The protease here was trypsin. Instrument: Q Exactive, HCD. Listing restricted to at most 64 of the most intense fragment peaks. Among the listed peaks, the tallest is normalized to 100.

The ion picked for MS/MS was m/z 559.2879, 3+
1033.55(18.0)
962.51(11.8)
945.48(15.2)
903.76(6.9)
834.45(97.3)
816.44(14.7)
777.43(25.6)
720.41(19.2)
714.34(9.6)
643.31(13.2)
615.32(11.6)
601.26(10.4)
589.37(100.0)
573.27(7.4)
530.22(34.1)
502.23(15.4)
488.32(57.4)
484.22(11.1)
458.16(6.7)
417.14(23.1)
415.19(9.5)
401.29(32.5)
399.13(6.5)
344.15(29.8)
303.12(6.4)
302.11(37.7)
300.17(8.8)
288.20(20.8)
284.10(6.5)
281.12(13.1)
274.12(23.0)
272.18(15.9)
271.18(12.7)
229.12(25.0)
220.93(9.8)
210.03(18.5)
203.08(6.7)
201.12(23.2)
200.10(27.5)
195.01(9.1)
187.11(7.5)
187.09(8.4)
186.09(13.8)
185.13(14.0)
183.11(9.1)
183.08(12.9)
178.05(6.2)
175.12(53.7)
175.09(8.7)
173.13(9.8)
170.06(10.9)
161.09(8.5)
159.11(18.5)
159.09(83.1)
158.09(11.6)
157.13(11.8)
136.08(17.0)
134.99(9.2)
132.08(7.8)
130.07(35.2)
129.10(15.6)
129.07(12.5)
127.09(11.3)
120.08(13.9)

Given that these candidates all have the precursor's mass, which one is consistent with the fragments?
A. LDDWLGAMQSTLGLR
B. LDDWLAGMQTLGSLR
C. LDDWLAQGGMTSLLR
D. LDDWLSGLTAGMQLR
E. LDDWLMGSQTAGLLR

It's C: LDDWLAQGGMTSLLR.

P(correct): 0.99
Fragment ions: 157.13 (int. LA-CO) | 158.09 (y1-NH3) | 159.09 (imm(W)) | 175.12 (y1) | 185.13 (int. LA) | 186.09 (int. QG) | 200.10 (int. AQ) | 201.12 (a2) | 229.12 (b2) | 271.18 (y2-NH3) | 272.18 (int. WL-CO) | 274.12 (int. DW-CO) | 288.20 (y2) | 300.17 (int. WL) | 302.11 (int. DW) | 344.15 (b3) | 401.29 (y3) | 417.14 (int. DDW) | 488.32 (y4) | 502.23 (a4) | 530.22 (b4) | 589.37 (y5) | 615.32 (a5) | 643.31 (b5) | 714.34 (b6) | 720.41 (y6) | 777.43 (y7) | 816.44 (y8-H2O) | 834.45 (y8) | 945.48 (y9-NH3) | 962.51 (y9) | 1033.55 (y10)